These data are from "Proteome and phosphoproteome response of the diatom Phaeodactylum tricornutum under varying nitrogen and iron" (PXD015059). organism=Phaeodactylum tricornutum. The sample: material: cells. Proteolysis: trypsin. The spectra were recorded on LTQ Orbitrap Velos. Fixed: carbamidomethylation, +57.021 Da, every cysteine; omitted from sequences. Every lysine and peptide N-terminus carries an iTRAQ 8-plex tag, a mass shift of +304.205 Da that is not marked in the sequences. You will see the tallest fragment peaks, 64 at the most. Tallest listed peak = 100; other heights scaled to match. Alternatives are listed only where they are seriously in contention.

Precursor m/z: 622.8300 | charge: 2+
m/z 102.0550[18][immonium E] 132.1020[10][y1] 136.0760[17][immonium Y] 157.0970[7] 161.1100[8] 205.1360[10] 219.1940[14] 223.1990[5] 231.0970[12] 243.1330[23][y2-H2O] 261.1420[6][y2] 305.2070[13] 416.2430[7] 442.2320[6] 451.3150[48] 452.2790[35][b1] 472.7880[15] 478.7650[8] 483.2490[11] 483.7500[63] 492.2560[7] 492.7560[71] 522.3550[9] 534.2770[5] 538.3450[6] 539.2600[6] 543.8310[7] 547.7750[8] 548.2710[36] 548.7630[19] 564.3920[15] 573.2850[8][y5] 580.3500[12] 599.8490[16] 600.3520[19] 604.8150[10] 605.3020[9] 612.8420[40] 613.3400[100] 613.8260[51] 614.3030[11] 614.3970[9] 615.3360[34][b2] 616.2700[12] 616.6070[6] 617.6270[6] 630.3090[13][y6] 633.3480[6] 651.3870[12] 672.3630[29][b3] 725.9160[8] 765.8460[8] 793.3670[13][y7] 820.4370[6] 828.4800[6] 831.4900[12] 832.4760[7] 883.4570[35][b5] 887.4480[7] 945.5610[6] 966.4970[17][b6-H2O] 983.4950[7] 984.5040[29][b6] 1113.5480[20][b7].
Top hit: FYGPNTEL [99%]
Chemical formula: C51[13C]7H85N12[15N]O17 | Mass error: +5.0 ppm | Bond coverage: 6 of 7 | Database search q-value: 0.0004 | Protein match: Uncharacterized protein (PHATRDRAFT_49426, B7GAJ6) | Neutral mass: 1243.645 Da | Order not shown by the fragments: P4-N5